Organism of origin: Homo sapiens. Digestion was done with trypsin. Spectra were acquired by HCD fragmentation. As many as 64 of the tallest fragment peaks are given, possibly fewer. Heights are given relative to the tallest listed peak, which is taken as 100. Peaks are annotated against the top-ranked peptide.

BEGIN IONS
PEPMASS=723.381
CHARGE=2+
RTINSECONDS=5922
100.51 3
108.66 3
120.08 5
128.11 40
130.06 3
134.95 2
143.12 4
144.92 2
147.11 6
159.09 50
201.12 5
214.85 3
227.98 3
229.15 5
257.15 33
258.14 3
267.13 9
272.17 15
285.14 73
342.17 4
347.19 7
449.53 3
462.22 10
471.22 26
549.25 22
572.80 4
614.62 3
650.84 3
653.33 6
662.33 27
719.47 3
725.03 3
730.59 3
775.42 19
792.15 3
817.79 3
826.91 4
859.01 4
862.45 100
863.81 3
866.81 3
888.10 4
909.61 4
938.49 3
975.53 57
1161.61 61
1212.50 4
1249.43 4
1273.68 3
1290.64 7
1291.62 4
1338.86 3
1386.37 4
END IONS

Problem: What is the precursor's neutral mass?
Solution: First m/z − 1.00728, then × 2: 1444.747 Da.

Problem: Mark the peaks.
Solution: 128.11 [a1], 147.11 [y1], 159.09 [immonium W], 201.12 [LS internal], 257.15 [a2], 258.14 [y2-H2O], 267.13 [b2-H2O], 285.14 [b2], 347.19 [y3], 462.22 [y4], 471.22 [b3], 549.25 [y5], 572.80 [y10-NH3^2+], 662.33 [y6], 775.42 [y7], 862.45 [y8], 975.53 [y9], 1161.61 [y10], 1290.64 [y11]

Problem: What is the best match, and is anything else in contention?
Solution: [+42.0106]-LEWLSLLSDAEK - almost certain

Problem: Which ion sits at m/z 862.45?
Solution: The peak at m/z 862.45 is y8: the last 8 residues (SLLSDAEK), charge 1+.

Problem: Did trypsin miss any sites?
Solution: The peptide contains none.

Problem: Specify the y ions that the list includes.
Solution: y1, y3, y4, y5, y6, y7, y8, y9, y10 and y11.